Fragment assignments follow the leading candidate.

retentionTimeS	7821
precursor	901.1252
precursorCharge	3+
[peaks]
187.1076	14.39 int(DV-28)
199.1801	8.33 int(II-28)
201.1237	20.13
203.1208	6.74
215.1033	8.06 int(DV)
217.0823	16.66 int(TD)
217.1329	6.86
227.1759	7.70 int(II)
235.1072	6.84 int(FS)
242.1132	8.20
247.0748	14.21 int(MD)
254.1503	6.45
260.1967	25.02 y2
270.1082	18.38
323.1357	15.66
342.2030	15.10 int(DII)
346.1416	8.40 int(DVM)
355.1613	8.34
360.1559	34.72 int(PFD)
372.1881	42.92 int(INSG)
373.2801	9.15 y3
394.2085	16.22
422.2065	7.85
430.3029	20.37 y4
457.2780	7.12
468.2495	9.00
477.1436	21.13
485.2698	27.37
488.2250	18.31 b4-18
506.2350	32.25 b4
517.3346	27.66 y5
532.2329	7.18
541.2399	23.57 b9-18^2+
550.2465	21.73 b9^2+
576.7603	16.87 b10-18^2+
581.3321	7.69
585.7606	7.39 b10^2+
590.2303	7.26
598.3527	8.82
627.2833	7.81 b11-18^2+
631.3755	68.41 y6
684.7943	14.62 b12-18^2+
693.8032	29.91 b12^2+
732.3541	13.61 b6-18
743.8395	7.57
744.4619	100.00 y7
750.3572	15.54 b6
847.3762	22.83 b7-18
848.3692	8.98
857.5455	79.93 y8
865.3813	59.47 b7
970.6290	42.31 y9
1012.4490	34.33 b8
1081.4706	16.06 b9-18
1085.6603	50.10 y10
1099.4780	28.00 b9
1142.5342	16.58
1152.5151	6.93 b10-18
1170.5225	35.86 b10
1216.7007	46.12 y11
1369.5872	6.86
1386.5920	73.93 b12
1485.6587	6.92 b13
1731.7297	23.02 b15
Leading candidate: EGYRPFDFSATDVMDIIINSGLIK, 99%
Modified residues: none
Mass error: +2.5 ppm
Explained intensity: 82%
Cleavages seen: 17 of 23
Taxon: Homo sapiens
Observed mass: 2700.354 Da
Residues the ladder does not order: E1-R4, P5-F6, T11-D12, I23-K24

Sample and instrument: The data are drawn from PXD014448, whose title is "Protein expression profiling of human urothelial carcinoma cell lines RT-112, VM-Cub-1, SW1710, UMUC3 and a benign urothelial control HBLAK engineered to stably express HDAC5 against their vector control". The sample material stems from Homo sapiens. Sample details: strain: RT-112; material: cultured cells; genotype: empty vector control; health: urothelial carcinoma; medium: DMEM GlutaMAX with 10% fetal calf serum. For digestion, trypsin was used. These are HCD spectra acquired on Q Exactive.